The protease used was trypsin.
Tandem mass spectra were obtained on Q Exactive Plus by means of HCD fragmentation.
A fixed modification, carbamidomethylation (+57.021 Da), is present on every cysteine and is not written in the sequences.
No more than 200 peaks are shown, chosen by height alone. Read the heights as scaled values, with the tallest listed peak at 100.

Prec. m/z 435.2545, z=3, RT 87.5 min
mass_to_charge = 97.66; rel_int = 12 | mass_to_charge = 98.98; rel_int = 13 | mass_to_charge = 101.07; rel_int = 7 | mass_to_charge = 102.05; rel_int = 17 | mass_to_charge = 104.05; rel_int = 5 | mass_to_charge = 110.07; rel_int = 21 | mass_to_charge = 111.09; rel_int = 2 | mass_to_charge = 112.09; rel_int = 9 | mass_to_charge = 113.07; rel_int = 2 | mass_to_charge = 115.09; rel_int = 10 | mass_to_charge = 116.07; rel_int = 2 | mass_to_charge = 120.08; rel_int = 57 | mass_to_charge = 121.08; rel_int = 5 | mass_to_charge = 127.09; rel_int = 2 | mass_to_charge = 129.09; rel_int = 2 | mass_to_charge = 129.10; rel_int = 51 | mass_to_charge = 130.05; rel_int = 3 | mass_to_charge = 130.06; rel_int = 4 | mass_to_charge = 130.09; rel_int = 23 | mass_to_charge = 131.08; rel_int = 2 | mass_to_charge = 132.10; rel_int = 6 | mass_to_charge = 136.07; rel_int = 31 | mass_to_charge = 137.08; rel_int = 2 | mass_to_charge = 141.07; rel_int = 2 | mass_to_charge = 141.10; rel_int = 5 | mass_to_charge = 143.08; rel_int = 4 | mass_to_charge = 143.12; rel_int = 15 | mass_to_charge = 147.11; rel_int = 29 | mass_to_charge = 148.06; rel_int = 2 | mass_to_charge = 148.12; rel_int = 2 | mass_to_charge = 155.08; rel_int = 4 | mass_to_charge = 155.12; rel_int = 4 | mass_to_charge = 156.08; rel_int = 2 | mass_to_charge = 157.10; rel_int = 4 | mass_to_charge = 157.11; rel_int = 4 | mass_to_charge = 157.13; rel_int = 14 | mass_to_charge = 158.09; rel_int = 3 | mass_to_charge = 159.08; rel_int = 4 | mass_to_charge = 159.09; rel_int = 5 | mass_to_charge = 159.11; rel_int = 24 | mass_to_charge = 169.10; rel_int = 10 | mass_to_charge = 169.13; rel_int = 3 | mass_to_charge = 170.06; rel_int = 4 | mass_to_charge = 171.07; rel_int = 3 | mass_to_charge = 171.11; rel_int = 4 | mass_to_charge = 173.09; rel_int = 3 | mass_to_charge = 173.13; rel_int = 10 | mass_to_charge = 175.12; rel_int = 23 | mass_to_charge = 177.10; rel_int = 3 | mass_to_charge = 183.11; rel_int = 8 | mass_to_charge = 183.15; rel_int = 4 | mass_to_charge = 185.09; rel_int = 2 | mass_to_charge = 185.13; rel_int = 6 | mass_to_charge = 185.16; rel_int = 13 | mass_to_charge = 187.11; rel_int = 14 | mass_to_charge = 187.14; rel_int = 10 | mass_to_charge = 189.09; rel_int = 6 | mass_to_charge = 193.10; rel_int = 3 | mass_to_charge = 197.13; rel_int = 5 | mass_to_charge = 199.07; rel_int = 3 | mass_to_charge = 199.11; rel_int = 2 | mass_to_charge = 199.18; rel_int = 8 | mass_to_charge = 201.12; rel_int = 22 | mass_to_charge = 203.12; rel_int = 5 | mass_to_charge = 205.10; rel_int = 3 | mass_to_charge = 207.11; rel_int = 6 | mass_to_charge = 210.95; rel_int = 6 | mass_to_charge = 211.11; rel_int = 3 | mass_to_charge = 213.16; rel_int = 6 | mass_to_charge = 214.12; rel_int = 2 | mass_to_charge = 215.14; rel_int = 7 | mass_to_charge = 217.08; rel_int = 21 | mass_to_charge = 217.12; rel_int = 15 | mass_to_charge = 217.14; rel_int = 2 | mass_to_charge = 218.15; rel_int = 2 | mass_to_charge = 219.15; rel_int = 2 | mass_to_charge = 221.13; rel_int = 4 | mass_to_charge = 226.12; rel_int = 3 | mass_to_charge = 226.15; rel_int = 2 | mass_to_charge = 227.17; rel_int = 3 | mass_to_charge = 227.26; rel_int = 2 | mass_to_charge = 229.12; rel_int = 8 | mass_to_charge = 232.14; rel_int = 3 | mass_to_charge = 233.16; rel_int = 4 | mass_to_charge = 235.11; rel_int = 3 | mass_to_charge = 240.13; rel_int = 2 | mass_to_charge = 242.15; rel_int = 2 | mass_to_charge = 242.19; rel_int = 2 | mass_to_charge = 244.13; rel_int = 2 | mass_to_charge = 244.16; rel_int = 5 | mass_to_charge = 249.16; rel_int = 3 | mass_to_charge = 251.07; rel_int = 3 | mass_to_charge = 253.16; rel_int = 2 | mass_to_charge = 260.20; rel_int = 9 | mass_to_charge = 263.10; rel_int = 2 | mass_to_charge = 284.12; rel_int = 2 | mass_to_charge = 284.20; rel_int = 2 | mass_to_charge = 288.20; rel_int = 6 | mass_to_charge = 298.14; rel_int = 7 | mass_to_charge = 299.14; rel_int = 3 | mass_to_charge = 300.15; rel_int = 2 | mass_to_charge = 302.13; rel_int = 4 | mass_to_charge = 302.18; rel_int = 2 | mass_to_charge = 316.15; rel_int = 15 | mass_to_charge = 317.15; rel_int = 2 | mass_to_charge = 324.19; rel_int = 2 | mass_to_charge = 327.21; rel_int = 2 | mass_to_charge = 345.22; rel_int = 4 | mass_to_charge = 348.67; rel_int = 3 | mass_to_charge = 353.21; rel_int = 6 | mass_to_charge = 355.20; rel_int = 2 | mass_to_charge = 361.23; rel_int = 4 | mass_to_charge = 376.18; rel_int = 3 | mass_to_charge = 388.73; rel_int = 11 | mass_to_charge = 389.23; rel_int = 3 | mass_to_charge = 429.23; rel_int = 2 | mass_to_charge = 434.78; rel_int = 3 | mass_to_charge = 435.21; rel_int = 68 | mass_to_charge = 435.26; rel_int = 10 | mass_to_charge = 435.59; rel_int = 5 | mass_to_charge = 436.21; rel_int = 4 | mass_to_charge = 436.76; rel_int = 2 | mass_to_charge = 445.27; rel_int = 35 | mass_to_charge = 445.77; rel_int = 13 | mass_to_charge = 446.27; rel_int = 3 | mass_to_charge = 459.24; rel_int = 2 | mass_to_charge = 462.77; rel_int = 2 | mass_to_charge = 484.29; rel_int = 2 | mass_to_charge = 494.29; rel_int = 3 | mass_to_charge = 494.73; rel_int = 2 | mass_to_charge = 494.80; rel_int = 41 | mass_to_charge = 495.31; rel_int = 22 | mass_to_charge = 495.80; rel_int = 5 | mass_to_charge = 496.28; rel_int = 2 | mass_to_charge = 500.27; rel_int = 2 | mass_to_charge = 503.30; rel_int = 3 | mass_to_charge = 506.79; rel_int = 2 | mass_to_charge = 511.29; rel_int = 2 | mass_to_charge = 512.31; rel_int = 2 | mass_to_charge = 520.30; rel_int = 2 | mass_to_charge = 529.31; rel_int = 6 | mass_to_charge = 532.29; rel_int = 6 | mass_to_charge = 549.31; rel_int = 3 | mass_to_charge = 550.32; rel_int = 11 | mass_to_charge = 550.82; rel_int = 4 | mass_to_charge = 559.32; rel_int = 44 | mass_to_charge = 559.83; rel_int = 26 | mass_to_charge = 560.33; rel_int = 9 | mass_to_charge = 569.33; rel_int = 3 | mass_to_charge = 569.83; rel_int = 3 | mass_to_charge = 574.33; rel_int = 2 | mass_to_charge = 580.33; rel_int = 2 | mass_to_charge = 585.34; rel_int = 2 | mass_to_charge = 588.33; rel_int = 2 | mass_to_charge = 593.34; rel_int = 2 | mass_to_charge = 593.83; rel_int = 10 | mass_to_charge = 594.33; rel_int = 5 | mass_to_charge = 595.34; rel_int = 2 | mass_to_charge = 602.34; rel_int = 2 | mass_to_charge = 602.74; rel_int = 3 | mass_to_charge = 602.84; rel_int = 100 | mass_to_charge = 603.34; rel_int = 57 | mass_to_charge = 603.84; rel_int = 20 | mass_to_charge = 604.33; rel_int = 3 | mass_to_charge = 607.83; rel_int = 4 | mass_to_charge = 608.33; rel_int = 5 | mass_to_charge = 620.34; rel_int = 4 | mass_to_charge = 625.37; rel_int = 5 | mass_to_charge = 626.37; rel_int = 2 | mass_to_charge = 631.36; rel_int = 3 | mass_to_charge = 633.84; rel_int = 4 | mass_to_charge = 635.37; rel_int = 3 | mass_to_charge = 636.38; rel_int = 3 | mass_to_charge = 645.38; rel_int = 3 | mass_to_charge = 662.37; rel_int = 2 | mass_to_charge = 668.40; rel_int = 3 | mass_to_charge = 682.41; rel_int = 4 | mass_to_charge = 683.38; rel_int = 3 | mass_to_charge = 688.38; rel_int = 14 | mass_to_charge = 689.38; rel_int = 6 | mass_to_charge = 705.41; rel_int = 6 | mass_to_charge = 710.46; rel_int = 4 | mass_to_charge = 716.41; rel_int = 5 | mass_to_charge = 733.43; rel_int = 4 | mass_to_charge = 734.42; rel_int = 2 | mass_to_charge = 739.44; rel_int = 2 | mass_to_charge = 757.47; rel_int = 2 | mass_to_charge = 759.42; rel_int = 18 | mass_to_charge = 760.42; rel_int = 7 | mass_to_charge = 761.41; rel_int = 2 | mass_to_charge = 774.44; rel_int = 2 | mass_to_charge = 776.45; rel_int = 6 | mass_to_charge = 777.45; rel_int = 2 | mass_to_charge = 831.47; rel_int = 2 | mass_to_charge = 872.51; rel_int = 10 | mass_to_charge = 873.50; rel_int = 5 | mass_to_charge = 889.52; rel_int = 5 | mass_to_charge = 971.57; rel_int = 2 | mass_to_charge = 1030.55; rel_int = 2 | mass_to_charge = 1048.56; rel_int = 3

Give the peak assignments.
- 102.05: E immonium
- 112.09: R-NH3 immonium
- 120.08: F immonium
- 121.08: F immonium 13C
- 143.12: int(LG-CO)
- 157.11: y1-H2O
- 157.13: int(LA-CO)
- 158.09: y1-NH3
- 159.11: a2
- 169.10: b2-H2O
- 171.11: int(LG)
- 175.12: y1
- 177.10: int(GF-CO)
- 185.13: int(LA)
- 185.16: int(VL-CO)
- 187.11: b2
- 189.09: int(SE-CO)
- 199.07: int(SE-H2O)
- 201.12: int(EV-CO)
- 205.10: int(GF)
- 211.11: int(EV-H2O)
- 213.16: int(VL)
- 217.08: int(SE)
- 229.12: int(EV)
- 232.14: y2
- 242.15: int(LAG)
- 284.20: int(VLA)
- 298.14: b3-H2O
- 299.14: b3-H2O 13C
- 316.15: b3
- 317.15: b3 13C
- 345.22: y3
- 353.21: y6++
- 388.73: y7++
- 389.23: y7++ 13C
- 429.23: int(SEVL)
- 445.27: y8++
- 445.77: y8++ 13C
- 446.27: y8++ 13C2
- 494.80: y9++
- 495.31: y9++ 13C
- 495.80: y9++ 13C2
- 550.32: y10-H2O++
- 550.82: y10-H2O++ 13C
- 559.32: y10++
- 559.83: y10++ 13C
- 560.33: y10++ 13C2
- 593.83: y11-H2O++
- 602.84: y11++
- 603.34: y11++ 13C
- 603.84: y11++ 13C2
- 631.36: y5-NH3
- 688.38: y6-NH3
- 689.38: y6-NH3 13C
- 705.41: y6
- 759.42: y7-NH3
- 760.42: y7-NH3 13C
- 776.45: y7
- 777.45: y7 13C
- 872.51: y8-NH3
- 971.57: y9-NH3

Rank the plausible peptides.
VSEVLAGFRLGR
Match probability: 99%

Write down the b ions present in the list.
b2 and b3.